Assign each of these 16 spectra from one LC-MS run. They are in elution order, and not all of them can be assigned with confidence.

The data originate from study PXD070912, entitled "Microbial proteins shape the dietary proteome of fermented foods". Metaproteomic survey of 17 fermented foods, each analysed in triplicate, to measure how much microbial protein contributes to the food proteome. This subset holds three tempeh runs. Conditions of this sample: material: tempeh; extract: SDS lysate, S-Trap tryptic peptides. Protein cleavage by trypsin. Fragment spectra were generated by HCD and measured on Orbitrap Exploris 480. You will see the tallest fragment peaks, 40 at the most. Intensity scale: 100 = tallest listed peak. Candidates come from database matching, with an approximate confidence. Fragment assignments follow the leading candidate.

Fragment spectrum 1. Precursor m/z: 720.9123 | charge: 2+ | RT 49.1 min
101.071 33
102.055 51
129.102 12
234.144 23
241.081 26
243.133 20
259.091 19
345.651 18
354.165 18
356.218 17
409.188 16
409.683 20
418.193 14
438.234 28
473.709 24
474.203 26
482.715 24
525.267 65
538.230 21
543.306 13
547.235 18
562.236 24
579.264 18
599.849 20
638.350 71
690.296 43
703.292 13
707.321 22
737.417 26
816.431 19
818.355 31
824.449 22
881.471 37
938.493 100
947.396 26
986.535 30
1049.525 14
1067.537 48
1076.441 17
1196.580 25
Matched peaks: {"imm Q": 101.071, "imm E": 102.055, "b(2)": 243.133, "b(3)": 356.218, "y(9)++": 543.306, "y(10)++": 599.849, "y(6)": 816.431, "y(8)": 986.535}
Top hit: IELVGIKEQQQR (prob. 75%)

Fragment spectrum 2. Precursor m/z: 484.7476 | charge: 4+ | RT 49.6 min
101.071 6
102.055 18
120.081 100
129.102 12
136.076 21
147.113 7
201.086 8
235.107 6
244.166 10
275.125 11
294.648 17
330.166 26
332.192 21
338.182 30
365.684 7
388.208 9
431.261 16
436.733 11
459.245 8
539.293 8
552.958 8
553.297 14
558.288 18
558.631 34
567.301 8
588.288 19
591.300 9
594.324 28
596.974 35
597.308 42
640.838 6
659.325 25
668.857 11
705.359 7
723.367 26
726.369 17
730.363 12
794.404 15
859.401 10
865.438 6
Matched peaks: nothing assigned
Top hit: unknown

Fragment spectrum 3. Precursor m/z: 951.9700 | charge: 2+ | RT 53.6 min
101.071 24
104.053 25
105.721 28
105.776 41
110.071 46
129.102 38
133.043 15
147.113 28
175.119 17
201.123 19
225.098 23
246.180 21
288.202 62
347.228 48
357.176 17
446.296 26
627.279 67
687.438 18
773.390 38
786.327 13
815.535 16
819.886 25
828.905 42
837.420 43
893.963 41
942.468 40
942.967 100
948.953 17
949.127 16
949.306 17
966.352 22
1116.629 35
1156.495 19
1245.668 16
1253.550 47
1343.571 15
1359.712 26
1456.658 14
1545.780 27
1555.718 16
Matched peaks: {"imm Q": 101.071, "y(1)-H2O": 129.102, "y(1)": 147.113, "a(2)": 201.123, "y(2)": 246.180, "y(3)": 347.228, "b(3)": 357.176, "y(4)": 446.296, "y(7)": 687.438, "y(15)++": 773.390, "b(7)": 786.327, "y(8)": 815.535, "b(16)-H2O++": 819.886, "y(16)++": 837.420, "y(17)++": 893.963, "precursor-H2O++": 942.468, "precursor-NH3++": 942.967, "y(11)": 1116.629, "y(12)": 1245.668, "b(13)": 1343.571, "y(13)": 1359.712, "b(14)": 1456.658, "y(15)": 1545.780, "b(15)": 1555.718}
Top hit: N(deam)LQGENEGEDKGAIVTVK at M+1 (prob. 90%)
PTMs: deamidation on N1; Backbone bonds with an ion: 13 of 17

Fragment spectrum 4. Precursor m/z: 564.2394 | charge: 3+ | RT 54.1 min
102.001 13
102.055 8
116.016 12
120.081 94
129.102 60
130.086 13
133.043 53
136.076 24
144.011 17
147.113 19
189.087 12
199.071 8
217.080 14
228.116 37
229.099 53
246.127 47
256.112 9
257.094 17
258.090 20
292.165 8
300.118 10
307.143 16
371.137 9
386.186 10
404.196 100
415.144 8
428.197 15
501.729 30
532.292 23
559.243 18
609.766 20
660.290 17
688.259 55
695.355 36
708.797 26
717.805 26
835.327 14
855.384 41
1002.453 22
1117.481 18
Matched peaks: {"a(1)": 116.016, "imm F": 120.081, "y(1)-H2O": 129.102, "y(1)-NH3": 130.086, "imm C(cam)": 133.043, "imm Y": 136.076, "y(1)": 147.113, "int. DT-CO": 189.087, "int. DT-H2O": 199.071, "int. DT": 217.080, "a(2)": 229.099, "b(2)": 257.094, "int. PC(cam)": 258.090, "int. YK": 292.165, "y(2)": 307.143, "y(3)-H2O": 386.186, "y(3)": 404.196, "y(6)++": 428.197, "y(7)++": 501.729, "y(4)": 532.292, "y(8)++": 559.243, "y(9)++": 609.766, "y(10)++": 660.290, "y(5)": 695.355, "y(11)-H2O++": 708.797, "y(11)++": 717.805, "y(6)": 855.384, "y(7)": 1002.453, "y(8)": 1117.481}
Top hit: C(pyrocam)LDTTDFC(cam)YKPC(cam)K (prob. 40%)

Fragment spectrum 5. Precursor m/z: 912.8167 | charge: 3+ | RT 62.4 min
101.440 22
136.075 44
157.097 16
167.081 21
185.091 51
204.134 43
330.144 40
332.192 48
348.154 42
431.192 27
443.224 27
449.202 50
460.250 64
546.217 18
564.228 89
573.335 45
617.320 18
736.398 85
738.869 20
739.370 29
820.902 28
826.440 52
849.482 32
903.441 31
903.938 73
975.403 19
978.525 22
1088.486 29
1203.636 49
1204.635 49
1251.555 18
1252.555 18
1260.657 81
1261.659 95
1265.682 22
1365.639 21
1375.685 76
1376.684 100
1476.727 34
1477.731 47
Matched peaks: {"y(8)": 826.440, "y(25)-NH3++": 1203.636, "y(13)": 1265.682}
Top hit: LAQGPVDKSFTAPSAPAATVPQSAQAPK at M+1 (prob. 45%) / ISMLDTDETFIQLIDRLSAIQQGK at M+1 (prob. 20%)
More than one peptide fits the precursor and some of the fragments.

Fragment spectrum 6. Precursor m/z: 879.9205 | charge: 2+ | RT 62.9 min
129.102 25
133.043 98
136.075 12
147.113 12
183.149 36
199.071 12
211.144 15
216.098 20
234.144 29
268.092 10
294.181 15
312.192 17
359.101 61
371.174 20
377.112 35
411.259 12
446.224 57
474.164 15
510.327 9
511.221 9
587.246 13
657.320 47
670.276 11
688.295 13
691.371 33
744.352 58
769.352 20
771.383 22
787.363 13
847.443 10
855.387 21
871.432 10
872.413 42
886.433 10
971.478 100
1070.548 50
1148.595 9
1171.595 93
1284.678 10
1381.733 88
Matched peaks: {"y(1)-H2O": 129.102, "imm C(cam)": 133.043, "y(1)": 147.113, "int. PI-CO": 183.149, "b(2)-H2O": 199.071, "int. PI": 211.144, "int. QS": 216.098, "y(2)": 234.144, "int. PIT-H2O": 294.181, "int. PIT": 312.192, "b(3)-H2O": 359.101, "int. C(cam)PI": 371.174, "b(3)": 377.112, "int. PITV": 411.259, "y(4)": 446.224, "b(4)": 474.164, "int. PITVV": 510.327, "b(5)": 587.246, "y(6)": 657.320, "b(6)": 688.295, "y(13)++": 691.371, "y(7)": 744.352, "b(7)-H2O": 769.352, "y(14)++": 771.383, "b(7)": 787.363, "y(8)-NH3": 855.387, "y(8)": 872.413, "b(8)": 886.433, "y(9)": 971.478, "y(10)": 1070.548, "y(11)": 1171.595, "y(12)": 1284.678, "y(13)": 1381.733}
Top hit: DTC(cam)PITVVQSPNPN(deam)SK at M+1 (prob. 90%)
PTMs: carbamidomethylation on C3 and deamidation on N14; Backbone bonds with an ion: 12 of 15

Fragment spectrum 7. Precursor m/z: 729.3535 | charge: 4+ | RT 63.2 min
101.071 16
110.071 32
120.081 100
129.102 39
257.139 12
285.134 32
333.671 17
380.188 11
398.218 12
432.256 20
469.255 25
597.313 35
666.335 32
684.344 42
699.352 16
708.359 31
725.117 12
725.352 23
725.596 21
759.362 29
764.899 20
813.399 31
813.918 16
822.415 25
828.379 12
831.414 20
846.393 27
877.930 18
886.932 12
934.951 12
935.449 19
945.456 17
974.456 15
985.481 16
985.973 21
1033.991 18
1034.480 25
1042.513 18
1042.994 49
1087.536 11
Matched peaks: {"imm Q": 101.071, "imm H": 110.071, "imm F": 120.081, "y(1)-H2O": 129.102, "a(2)": 257.139, "b(2)": 285.134, "b(6)-H2O++": 333.671, "y(6)++": 380.188, "b(3)": 398.218, "y(3)": 432.256, "b(4)": 469.255, "b(5)": 597.313, "b(6)-H2O": 666.335, "b(6)": 684.344, "y(12)-H2O++": 699.352, "y(12)++": 708.359, "y(6)": 759.362, "y(13)++": 764.899, "b(7)-H2O": 813.399, "y(14)++": 822.415, "b(22)+++": 828.379, "b(7)": 831.414, "y(7)": 846.393, "y(15)++": 877.930, "y(16)++": 934.951, "y(16)++ isotope": 935.449, "b(8)": 945.456, "y(8)": 974.456, "y(17)++": 985.481, "y(18)-NH3++": 1033.991, "y(9)": 1087.536}
Top hit: HFLAQSFNTNE(-h2o)DIAEKLQSPDDERK (prob. 75%) / HFLAQSFNTNED(-h2o)IAEKLQSPDDERK (prob. 5%) / HFLAQSFNT(-h2o)NEDIAEKLQSPDDERK (prob. 5%)
The fragments leave the site open.

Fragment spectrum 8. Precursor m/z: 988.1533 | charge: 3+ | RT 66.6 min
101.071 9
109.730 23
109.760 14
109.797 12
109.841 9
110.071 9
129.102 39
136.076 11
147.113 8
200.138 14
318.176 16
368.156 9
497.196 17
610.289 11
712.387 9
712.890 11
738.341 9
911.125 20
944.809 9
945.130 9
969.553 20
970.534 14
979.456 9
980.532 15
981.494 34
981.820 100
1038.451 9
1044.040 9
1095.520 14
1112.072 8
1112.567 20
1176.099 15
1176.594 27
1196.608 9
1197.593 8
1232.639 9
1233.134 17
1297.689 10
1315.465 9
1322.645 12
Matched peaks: {"imm H": 110.071, "y(1)-H2O": 129.102, "y(1)": 147.113, "y(3)": 318.176, "b(3)": 368.156, "b(4)": 497.196, "b(5)": 610.289, "y(14)++": 712.387, "y(14)++ isotope": 712.890, "b(7)": 738.341, "y(10)": 980.532, "precursor-H2O+++": 981.494, "precursor-NH3+++": 981.820, "y(21)++": 1112.072, "y(21)++ isotope": 1112.567, "y(23)++": 1176.099, "y(23)++ isotope": 1176.594, "y(12)": 1196.608, "y(24)++": 1232.639, "y(24)++ isotope": 1233.134}
Top hit: ETHELGAHFESLADKVTDHAAANVVGNK at M+2 (prob. 90%)
PTMs: none; Backbone bonds with an ion: 9 of 27

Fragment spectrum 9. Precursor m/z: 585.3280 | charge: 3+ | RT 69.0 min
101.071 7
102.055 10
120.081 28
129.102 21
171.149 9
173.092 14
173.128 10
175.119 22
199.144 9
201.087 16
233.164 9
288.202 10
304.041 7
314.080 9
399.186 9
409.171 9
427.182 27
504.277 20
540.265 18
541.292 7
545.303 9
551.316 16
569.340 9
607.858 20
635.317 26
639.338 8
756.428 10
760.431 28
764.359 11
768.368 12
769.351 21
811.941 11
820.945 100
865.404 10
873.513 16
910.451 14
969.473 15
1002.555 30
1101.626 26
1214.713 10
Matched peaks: {"imm Q": 101.071, "imm E": 102.055, "y(1)": 175.119, "y(2)": 288.202, "int. Q(-nh3)ESV": 427.182, "b(5)": 540.265, "y(4)": 545.303, "y(9)++": 551.316, "y(10)++": 607.858, "y(13)-H2O++": 756.428, "y(6)": 760.431, "y(14)-H2O++": 811.941, "y(14)++": 820.945, "y(7)": 873.513, "y(8)": 1002.555, "y(9)": 1101.626, "y(10)": 1214.713}
Top hit: LQ(-nh3)ESVIVEISKEQIR (prob. 70%)

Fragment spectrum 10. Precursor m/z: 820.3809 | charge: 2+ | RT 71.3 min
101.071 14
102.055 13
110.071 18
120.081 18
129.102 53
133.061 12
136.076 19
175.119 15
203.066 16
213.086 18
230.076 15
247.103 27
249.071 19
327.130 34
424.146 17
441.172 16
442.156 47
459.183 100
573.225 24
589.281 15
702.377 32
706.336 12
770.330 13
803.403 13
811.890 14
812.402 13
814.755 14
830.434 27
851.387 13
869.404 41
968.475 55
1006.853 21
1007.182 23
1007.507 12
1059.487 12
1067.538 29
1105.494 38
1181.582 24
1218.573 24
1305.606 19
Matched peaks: {"y(1)": 133.061, "imm Y": 136.076, "int. PD": 213.086, "y(2)-NH3": 230.076, "y(2)": 247.103, "int. NPD": 327.130, "y(4)-H2O": 441.172, "y(4)-NH3": 442.156, "y(4)": 459.183, "y(5)": 573.225, "b(7)": 706.336, "b(8)-H2O": 851.387, "b(8)": 869.404, "b(9)": 968.475, "b(10)": 1067.538, "b(11)": 1181.582}
Top hit: VPSGTTYYVVNPDNN (prob. 99%)
PTMs: none; Backbone bonds with an ion: 7 of 14

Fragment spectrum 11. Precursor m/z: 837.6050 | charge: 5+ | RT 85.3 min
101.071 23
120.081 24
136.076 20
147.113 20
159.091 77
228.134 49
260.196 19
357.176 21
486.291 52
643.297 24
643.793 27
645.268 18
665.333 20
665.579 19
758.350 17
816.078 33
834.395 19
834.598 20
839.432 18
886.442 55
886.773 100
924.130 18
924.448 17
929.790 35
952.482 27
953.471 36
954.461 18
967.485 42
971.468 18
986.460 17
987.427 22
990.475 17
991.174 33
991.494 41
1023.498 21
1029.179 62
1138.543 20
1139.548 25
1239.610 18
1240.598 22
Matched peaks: {"imm Q": 101.071, "y(1)": 147.113, "imm W": 159.091, "b(2)": 228.134, "y(2)": 260.196, "b(3)": 357.176, "y(4)": 486.291, "b(5)": 645.268, "b(6)": 758.350, "y(21)+++": 816.078, "y(7)": 839.432, "y(23)+++": 886.773, "y(24)+++": 929.790, "y(8)": 953.471, "y(17)-NH3++": 954.461, "y(25)+++": 967.485, "y(26)+++": 991.174, "y(27)+++": 1029.179, "y(9)": 1139.548, "y(10)": 1240.598}
Top hit: LNEC(cam)QLNNLNALEPDHRVESEGGLIQTWNSQ(deam)HPELK (prob. 35%) / LNEC(cam)QLNN(deam)LNALEPDHRVESEGGLIQTWNSQHPELK (prob. 25%) / LNEC(cam)QLN(deam)NLNALEPDHRVESEGGLIQTWNSQHPELK (prob. 10%) / LNEC(cam)QLNNLNALEPDHRVESEGGLIQTWN(deam)SQHPELK (prob. 10%)
The fragments leave the site open.

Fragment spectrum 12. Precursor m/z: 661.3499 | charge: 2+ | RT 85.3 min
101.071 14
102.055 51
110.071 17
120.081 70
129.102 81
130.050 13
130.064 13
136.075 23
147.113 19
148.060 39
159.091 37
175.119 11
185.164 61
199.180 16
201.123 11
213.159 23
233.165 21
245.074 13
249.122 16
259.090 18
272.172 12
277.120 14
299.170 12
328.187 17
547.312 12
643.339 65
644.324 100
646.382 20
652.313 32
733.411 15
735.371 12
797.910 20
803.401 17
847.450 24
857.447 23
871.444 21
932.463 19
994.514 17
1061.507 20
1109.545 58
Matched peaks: {"imm F": 120.081, "y(1)-H2O": 129.102, "y(1)": 147.113, "a(2)": 185.164, "b(2)": 213.159, "b(3)": 328.187, "y(5)": 547.312, "y(6)": 646.382, "y(7)": 733.411, "y(8)": 847.450, "y(9)": 994.514, "y(10)": 1109.545}
Top hit: VLDFNSVADLTK (prob. 99%)
PTMs: none; Backbone bonds with an ion: 7 of 11

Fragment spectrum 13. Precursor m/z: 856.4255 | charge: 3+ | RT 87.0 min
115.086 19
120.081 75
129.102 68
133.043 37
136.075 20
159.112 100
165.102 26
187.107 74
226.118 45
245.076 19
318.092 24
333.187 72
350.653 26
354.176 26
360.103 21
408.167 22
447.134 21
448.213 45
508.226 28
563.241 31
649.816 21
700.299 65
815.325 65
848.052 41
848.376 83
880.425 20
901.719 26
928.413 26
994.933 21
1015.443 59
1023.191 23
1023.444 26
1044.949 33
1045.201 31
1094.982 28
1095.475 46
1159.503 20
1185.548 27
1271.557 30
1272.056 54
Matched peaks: {"imm C(cam)": 133.043, "imm Y": 136.075, "y(6)++": 408.167, "y(8)++": 508.226, "y(6)": 815.325, "y(7)": 928.413, "y(8)": 1015.443}
Top hit: KELADQLM(ox)GQIVPLSLQ(deam)MYGC(cam)R (prob. 40%)

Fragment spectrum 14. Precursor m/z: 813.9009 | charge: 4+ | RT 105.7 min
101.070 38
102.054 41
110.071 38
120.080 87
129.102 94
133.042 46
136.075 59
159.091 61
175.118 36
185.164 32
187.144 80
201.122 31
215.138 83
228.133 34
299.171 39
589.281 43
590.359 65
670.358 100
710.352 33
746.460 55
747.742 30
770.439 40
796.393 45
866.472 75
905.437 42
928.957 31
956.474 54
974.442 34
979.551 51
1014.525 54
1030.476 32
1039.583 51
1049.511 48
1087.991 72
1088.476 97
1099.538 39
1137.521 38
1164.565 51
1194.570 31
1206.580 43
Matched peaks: {"imm Q": 101.070, "imm E": 102.054, "imm H": 110.071, "y(1)-H2O": 129.102, "imm C(cam)": 133.042, "imm Y": 136.075, "imm W": 159.091, "b(6)": 670.358, "b(8)": 866.472, "b(9)": 979.551, "b(18)++": 1014.525, "y(17)++": 1030.476, "y(18)++": 1087.991, "y(19)++": 1137.521}
Top hit: TPLMQVPVLVDLNGNHLWVN(-nh3)C(cam)EQQYSSK (prob. 10%) / TPLMQVPVLVDLN(-nh3)GNHLWVNC(cam)EQQYSSK (prob. 10%) / TPLMQVPVLVDLNGN(-nh3)HLWVNC(cam)EQQYSSK (prob. 10%)
The fragments leave the site open.

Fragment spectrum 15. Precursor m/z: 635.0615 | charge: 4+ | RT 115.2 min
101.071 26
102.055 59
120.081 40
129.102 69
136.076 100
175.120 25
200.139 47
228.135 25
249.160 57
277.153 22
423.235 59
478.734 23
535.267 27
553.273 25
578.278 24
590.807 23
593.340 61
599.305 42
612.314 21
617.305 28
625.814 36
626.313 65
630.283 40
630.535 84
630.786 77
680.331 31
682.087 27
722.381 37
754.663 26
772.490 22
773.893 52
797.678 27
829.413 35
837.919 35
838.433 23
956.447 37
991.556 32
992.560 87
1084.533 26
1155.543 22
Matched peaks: {"imm E": 102.055, "imm F": 120.081, "imm Y": 136.076, "y(1)": 175.120, "y(3)": 423.235, "y(5)": 593.340, "y(6)": 722.381}
Top hit: YGPAKM(ox)PYTLLYPSSEEGLTFR at M+1 (prob. 45%)

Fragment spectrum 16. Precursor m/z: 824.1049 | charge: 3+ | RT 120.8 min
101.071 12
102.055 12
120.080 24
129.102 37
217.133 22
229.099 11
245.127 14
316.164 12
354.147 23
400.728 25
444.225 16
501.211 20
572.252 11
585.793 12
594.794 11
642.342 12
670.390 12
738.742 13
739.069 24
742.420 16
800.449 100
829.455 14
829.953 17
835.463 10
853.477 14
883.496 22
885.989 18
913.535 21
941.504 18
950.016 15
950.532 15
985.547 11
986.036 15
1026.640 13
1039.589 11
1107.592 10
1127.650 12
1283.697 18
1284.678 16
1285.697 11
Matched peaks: {"imm Q": 101.071, "imm E": 102.055, "imm F": 120.080, "y(1)-H2O": 129.102, "int. PF-CO": 217.133, "a(2)": 229.099, "int. PF": 245.127, "int. PFA": 316.164, "b(3)": 354.147, "y(7)++": 400.728, "int. PFAQ": 444.225, "b(4)": 501.211, "b(5)": 572.252, "int. PFAQLL": 670.390, "y(20)+++": 738.742, "y(7)": 800.449, "y(15)++": 829.455, "y(15)++ isotope": 829.953, "y(16)++": 885.989, "y(8)": 913.535, "y(17)-NH3++": 941.504, "y(17)++": 950.016, "y(18)++": 985.547, "y(9)": 1026.640, "y(20)++": 1107.592, "y(10)": 1127.650}
Top hit: C(pyrocam)IPFAQLLDSSQTLLPADELKK (prob. 40%)